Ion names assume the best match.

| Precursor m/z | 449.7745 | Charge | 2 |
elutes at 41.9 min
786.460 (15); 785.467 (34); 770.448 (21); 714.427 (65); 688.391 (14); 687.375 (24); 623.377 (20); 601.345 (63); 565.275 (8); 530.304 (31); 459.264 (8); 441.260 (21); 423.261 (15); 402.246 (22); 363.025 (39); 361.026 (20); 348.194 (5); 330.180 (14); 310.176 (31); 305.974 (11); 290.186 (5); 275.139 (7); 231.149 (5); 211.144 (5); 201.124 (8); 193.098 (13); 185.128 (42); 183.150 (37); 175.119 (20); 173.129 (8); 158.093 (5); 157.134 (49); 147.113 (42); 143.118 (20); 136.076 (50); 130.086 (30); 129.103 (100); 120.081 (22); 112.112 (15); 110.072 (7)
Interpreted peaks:
- y1 +K, 147.113
- y2 +Y, 310.176
- y3 +L, 423.261
- y5 +SI, 623.377
- y6 +F, 770.448
- y1-H2O, 129.103
- y1-NH3, 130.086
- b4-NH3, 459.264
- parent-NH3²⁺, 441.260
- FSI-H2O internal, 330.180
- FSI internal, 348.194
- F immonium, 120.081
- Y immonium, 136.076
Proposed sequence: KFSILYK
Match confidence: 99%
PTMs: none; Chemical formula: C45H71N9O10; Error: +2.3 ppm; Share of listed intensity explained: 39%; Residues the ladder does not order: S3-I4

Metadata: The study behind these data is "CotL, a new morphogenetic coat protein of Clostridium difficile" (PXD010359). The sample under study is from Clostridioides difficile 630. Cleaved with trypsin. Instrument: Q Exactive HF, HCD.